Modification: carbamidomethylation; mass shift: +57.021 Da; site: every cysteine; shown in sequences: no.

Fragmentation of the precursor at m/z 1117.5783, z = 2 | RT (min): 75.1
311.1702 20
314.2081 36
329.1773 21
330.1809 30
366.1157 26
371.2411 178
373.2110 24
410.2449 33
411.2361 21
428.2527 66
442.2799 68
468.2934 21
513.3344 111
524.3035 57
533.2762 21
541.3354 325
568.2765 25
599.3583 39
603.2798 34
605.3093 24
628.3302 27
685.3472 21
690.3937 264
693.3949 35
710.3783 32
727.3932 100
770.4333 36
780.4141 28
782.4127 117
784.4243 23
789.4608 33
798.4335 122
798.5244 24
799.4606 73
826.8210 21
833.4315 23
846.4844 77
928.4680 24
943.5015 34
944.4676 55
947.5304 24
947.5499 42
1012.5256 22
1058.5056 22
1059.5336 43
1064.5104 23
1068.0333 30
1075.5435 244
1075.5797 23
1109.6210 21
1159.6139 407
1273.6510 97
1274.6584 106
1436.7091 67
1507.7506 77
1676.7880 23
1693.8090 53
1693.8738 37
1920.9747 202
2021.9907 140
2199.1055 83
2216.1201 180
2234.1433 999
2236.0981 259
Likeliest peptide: VITNIGEAYNPDTGVFTAPVR
Probability correct: 0.99
Alternative assignments: none
Mods: none
Chemical formula: C100H156N26O32
Calculated mass: 2233.1379 Da
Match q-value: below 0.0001
Neutral mass: 2233.142 Da
Assigned peaks: y3 371.2411, y4 442.2799, y6 690.3937, y7 789.4608, y8 846.4844, y9 947.5304, y11 1159.6139, y12 1273.6510, y13 1436.7091, y14 1507.7506, y16 1693.8090, y19 2021.9907, y20(2+) 1068.0333, b3 314.2081, b4 428.2527, b5 541.3354, b7 727.3932, b8 798.4335, b10 1075.5435, y12-H2O(2+) 628.3302, y16-NH3 1676.7880, y20-NH3(2+) 1059.5336, b4-H2O 410.2449, b5-NH3 524.3035, b7-NH3 710.3783, b8-H2O 780.4141, b9-H2O 943.5015, b9-NH3 944.4676, b10-NH3 1058.5056, precursor 2234.1433, y12+i 1274.6584

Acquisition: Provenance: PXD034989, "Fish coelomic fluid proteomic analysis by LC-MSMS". Digestion: trypsin. Mass spectrometer used: timsTOF Pro.